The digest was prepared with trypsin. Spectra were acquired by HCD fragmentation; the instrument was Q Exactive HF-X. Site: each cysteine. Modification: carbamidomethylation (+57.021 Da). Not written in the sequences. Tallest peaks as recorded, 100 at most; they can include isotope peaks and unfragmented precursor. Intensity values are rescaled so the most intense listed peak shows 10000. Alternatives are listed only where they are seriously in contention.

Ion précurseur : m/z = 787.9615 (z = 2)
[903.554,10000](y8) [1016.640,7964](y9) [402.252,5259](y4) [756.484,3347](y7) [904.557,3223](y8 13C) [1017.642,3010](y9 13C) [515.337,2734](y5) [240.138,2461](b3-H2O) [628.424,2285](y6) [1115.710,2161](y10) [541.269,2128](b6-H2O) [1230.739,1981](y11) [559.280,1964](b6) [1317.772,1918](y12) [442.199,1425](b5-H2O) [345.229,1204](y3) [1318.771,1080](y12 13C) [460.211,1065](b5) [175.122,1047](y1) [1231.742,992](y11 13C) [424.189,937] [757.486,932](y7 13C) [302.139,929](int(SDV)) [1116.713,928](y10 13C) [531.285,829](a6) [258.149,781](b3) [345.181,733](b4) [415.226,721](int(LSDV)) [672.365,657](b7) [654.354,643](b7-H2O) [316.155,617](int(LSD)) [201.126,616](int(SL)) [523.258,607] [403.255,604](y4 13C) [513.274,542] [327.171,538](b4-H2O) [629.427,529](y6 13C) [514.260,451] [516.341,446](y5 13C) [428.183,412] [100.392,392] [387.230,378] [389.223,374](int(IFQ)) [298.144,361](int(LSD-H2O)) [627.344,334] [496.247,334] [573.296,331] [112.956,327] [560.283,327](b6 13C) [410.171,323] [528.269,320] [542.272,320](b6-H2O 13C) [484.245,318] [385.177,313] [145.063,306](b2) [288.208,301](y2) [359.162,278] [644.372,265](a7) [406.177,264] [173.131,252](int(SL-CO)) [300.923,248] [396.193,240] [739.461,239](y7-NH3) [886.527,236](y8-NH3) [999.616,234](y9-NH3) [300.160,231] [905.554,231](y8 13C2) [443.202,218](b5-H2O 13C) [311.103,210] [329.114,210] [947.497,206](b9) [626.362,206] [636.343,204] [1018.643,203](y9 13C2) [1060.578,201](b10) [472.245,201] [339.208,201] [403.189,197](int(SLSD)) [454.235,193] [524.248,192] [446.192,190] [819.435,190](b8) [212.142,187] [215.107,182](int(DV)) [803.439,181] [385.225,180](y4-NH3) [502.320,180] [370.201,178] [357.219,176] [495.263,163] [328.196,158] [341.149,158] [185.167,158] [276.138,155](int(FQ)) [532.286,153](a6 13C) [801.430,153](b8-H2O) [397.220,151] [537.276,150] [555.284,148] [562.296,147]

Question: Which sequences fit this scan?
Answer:
1. GSLSDVIFQLIGGLR (99%)

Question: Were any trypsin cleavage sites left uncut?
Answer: Count: 0.

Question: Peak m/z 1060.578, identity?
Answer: It is b10 at m/z 1060.578: the first 10 residues (GSLSDVIFQL), charge 1+.

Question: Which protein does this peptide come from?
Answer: Inosine-5'-monophosphate dehydrogenase (guaB, A0A1D2KFH5, Brochothrix thermosphacta), residues 428 to 442.

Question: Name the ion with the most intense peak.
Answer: Peak m/z 903.554 -> y8: the last 8 residues (FQLIGGLR), charge 1+.